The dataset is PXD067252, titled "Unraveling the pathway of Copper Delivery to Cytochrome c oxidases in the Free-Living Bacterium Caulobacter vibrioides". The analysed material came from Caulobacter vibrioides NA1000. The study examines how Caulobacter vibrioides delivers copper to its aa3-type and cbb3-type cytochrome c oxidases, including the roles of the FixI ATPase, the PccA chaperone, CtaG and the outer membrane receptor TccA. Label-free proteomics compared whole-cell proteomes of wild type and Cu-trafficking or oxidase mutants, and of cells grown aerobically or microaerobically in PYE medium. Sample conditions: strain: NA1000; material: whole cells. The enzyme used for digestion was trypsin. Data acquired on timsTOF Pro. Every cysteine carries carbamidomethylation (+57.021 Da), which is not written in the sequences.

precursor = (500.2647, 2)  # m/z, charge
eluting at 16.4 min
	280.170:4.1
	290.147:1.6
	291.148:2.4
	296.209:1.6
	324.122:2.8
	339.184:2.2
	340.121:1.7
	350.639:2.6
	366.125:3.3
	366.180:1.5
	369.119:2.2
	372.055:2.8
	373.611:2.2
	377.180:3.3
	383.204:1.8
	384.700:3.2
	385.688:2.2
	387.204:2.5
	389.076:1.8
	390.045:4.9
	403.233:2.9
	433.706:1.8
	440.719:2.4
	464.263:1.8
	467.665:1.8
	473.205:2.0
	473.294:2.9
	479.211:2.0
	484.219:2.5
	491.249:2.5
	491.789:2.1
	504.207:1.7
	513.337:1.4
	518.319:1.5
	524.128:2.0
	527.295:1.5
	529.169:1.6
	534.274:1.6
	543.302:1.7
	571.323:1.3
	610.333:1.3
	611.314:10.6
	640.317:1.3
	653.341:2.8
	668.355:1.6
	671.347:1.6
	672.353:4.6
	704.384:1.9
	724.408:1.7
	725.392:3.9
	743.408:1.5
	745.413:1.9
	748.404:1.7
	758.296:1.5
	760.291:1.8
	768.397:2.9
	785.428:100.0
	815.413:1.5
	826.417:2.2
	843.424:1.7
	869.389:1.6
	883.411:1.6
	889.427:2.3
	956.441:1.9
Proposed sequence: VDPERIDR
Certainty: 80%
Fragment matches:
	280.170:4.1 y4²⁺
	290.147:1.6 y2
	291.148:2.4 ?
	296.209:1.6 ?
	324.122:2.8 ?
	339.184:2.2 ?
	340.121:1.7 ?
	350.639:2.6 ?
	366.125:3.3 ?
	366.180:1.5 ?
	369.119:2.2 ?
	372.055:2.8 ?
	373.611:2.2 ?
	377.180:3.3 ?
	383.204:1.8 internal PER
	384.700:3.2 y6-NH3²⁺
	385.688:2.2 ?
	387.204:2.5 ?
	389.076:1.8 ?
	390.045:4.9 ?
	403.233:2.9 y3
	433.706:1.8 ?
	440.719:2.4 ?
	464.263:1.8 ?
	467.665:1.8 ?
	473.205:2.0 ?
	473.294:2.9 ?
	479.211:2.0 ?
	484.219:2.5 ?
	491.249:2.5 ?
	491.789:2.1 ?
	504.207:1.7 ?
	513.337:1.4 ?
	518.319:1.5 ?
	524.128:2.0 ?
	527.295:1.5 ?
	529.169:1.6 ?
	534.274:1.6 ?
	543.302:1.7 ?
	571.323:1.3 ?
	610.333:1.3 ?
	611.314:10.6 internal PERID
	640.317:1.3 ?
	653.341:2.8 ?
	668.355:1.6 ?
	671.347:1.6 y5-NH3
	672.353:4.6 ?
	704.384:1.9 ?
	724.408:1.7 ?
	725.392:3.9 ?
	743.408:1.5 ?
	745.413:1.9 ?
	748.404:1.7 ?
	758.296:1.5 ?
	760.291:1.8 ?
	768.397:2.9 y6-NH3
	785.428:100.0 y6
	815.413:1.5 ?
	826.417:2.2 ?
	843.424:1.7 ?
	869.389:1.6 ?
	883.411:1.6 y7-NH3
	889.427:2.3 ?
	956.441:1.9 ?